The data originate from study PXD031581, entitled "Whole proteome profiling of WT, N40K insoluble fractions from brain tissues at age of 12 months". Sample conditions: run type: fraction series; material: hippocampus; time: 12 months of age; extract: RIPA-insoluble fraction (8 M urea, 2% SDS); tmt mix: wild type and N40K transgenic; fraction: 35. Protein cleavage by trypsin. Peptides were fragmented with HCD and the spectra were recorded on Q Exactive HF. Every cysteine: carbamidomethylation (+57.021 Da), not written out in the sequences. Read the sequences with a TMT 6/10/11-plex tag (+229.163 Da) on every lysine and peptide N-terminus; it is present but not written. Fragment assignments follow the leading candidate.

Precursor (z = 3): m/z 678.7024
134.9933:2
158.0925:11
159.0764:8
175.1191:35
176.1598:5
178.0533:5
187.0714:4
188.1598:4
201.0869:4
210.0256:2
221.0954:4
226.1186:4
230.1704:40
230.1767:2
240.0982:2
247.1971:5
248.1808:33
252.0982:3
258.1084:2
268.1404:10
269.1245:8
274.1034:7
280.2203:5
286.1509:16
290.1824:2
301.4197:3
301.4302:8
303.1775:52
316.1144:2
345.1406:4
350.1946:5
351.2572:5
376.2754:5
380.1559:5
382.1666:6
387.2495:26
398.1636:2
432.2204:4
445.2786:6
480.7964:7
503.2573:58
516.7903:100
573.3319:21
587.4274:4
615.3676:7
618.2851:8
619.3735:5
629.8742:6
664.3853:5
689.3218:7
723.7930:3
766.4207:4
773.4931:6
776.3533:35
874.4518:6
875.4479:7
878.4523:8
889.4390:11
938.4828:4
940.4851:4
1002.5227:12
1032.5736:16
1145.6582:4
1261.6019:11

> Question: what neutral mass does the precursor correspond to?
Take the m/z, subtract 1.00728, multiply what remains by 3, and you get 2033.085 Da.

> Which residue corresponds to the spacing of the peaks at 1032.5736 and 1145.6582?
That is a gap of 113.0846, so it matches leucine or isoleucine (L/I) (residue mass 113.0841).

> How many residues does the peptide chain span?
15 residues.

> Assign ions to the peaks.
175.1191: y1 +R
303.1775: y2 +Q
432.2204: y3 +E
503.2573: y4 +A
618.2851: y5 +D
689.3218: y6 +A
776.3533: y7 +S
889.4390: y8 +I
1002.5227: y9 +L
1261.6019: y12 +GSD
587.4274: b1 +K
773.4931: b3 +AD
387.2495: b3^2+
1032.5736: b6 +GSD
516.7903: b6^2+
1145.6582: b7 +L
573.3319: b7^2+
629.8742: b8^2+ +I
766.4207: b11^2+ +SAD
158.0925: y1-17
286.1509: y2-17
664.3853: b9-18^2+
159.0764: internal SA
187.0714: internal AD
201.0869: internal AE
240.0982: internal EQ-18
258.1084: internal EQ
274.1034: internal SAD
316.1144: internal DAE
345.1406: internal SADA
230.1704: tag ion

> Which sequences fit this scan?
KADGSDLISADAEQR (prob. 99%)

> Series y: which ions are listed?
y1, y2, y3, y4, y5, y6, y7, y8, y9 and y12.